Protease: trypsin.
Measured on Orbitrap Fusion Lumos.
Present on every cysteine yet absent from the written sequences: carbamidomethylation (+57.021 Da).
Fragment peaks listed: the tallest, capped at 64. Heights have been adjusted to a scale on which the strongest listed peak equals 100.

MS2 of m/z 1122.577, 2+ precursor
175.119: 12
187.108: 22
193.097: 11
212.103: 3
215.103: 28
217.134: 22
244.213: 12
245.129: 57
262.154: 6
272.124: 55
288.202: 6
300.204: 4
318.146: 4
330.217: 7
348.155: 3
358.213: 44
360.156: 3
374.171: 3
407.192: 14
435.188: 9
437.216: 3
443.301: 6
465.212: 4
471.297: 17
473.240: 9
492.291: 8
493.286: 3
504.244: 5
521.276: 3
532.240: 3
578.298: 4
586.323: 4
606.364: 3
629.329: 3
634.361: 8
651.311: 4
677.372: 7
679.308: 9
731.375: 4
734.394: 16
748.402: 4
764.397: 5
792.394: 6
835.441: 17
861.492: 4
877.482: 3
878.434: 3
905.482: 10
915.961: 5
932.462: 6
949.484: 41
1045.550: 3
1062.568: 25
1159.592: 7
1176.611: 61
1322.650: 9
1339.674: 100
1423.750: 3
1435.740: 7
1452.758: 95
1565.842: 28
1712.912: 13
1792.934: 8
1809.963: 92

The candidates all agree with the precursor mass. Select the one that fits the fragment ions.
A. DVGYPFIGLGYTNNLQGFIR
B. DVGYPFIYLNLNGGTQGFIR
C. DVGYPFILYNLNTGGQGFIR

Final answer: C, DVGYPFILYNLNTGGQGFIR.

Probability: 0.99
Annotated peaks: 1339.674 is y12; 1452.758 is y13; 1809.963 is y16; 1176.611 is y11; 245.129 is internal PF; 272.124 is b3; 358.213 is internal PFI; 949.484 is y9; 215.103 is b2; 1565.842 is y14; 1062.568 is y10; 217.134 is internal PF-28; 187.108 is a2; 471.297 is internal PFIL; 835.441 is y8; 734.394 is y7; 407.192 is a4; 1712.912 is y15; 175.119 is y1; 905.482 is b8; 1322.650 is y12-17; 679.308 is b6; 435.188 is b4; 634.361 is internal PFILY; 1792.934 is y16-17; 492.291 is y4; 677.372 is y6; 1159.592 is y11-17; 1435.740 is y13-17; 792.394 is b7; 932.462 is y9-17; 288.202 is y2; 764.397 is a7; 504.244 is a5; 318.146 is internal GYP; 651.311 is a6; 748.402 is internal PFILYN; 465.212 is internal GYPF; 521.276 is internal YPFI; 532.240 is b5; 877.482 is a8; 1045.550 is y10-17